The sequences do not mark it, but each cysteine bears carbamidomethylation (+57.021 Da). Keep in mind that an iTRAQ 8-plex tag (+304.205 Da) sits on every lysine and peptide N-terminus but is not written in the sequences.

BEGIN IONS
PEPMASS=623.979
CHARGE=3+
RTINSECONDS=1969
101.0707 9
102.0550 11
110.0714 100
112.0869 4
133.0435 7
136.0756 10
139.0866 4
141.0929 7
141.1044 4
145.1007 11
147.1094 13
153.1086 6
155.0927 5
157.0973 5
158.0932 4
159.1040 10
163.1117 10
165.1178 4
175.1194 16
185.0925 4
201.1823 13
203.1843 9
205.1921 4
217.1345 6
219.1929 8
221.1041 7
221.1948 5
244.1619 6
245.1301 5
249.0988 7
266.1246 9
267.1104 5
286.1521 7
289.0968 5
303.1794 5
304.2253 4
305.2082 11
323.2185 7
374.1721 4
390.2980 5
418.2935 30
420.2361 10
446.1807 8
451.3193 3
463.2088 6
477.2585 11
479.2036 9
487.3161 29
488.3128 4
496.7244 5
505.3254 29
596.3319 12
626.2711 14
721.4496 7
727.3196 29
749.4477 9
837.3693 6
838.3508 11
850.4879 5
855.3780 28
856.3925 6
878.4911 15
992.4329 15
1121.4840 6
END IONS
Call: ISPFEHQTYCQR [very strong]
Modifications: only the fixed ones | Monoisotopic mass: 1868.9146 Da | Bond coverage: 10 of 11 | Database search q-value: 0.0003 | Measured neutral mass: 1868.915 Da | Stretches of unproven order: P3-F4
Ions assigned: imm Q 101.0707; imm E 102.0550; imm H 110.0714; imm R-17 112.0869; imm C(cam) 133.0435; imm Y 136.0756; internal-SP-28 157.0973; y1-17 158.0932; y1 175.1194; internal-SP 185.0925; internal-PF-28 217.1345; internal-PF 245.1301; internal-EH-18 249.0988; internal-HQ 266.1246; internal-EH 267.1104; y2-17 286.1521; internal-CQ 289.0968; y2 303.1794; internal-PFE 374.1721; a1 390.2980; b1 418.2935; y3-17 446.1807; y3 463.2088; b2-18 487.3161; y7^2+ 496.7244; b2 505.3254; y4 626.2711; y5 727.3196; b4 749.4477; y6-18 837.3693; y6-17 838.3508; y6 855.3780; b5 878.4911; y7 992.4329; y8 1121.4840

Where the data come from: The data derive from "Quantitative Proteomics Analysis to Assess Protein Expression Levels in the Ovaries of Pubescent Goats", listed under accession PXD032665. The sample under study is from Capra hircus. The protease here was trypsin. The measurements were made on Q Exactive HF.